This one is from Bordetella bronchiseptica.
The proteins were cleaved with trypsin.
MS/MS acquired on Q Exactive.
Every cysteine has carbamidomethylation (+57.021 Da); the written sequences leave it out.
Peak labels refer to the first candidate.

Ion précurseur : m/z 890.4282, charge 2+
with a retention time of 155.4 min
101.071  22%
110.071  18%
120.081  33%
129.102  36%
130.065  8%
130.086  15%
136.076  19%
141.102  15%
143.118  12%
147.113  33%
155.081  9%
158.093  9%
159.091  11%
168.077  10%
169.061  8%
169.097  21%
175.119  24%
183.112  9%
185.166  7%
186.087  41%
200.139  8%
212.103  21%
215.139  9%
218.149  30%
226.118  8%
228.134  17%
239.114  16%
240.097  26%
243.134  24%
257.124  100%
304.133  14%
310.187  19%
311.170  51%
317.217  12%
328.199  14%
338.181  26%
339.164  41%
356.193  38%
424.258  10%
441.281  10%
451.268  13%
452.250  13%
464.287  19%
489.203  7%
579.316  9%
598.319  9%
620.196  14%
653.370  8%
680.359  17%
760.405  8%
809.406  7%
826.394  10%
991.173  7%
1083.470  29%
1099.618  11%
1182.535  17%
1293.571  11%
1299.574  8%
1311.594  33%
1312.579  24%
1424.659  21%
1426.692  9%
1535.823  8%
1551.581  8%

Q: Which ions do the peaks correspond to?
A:
147.113,y1
218.149,y2
317.217,y3
464.287,y4
579.316,y5
680.359,y6
809.406,y7
1083.470,y9
1182.535,y10
1311.594,y11
1424.659,y12
826.394,y15^2
186.087,b2
257.124,b3
356.193,b4
598.319,b6
129.102,y1-H2O
130.086,y1-NH3
200.139,y2-H2O
1293.571,y11-H2O
168.077,b2-H2O
169.061,b2-NH3
239.114,b3-H2O
240.097,b3-NH3
338.181,b4-H2O
339.164,b4-NH3
451.268,b5-H2O
452.250,b5-NH3
1299.574,b12-NH3
101.071,a1
158.093,a2
328.199,a4
215.139,IE-CO internal
228.134,GAV internal
243.134,IE internal
120.081,Imm-F

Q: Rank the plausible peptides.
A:
1) QGAVIEVNCETDFVAK, probability 99%

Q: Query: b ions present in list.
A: b2, b3, b4 and b6.

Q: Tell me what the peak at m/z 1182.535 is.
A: m/z 1182.535 = y10; the last 10 residues (VNCETDFVAK), charge 1+.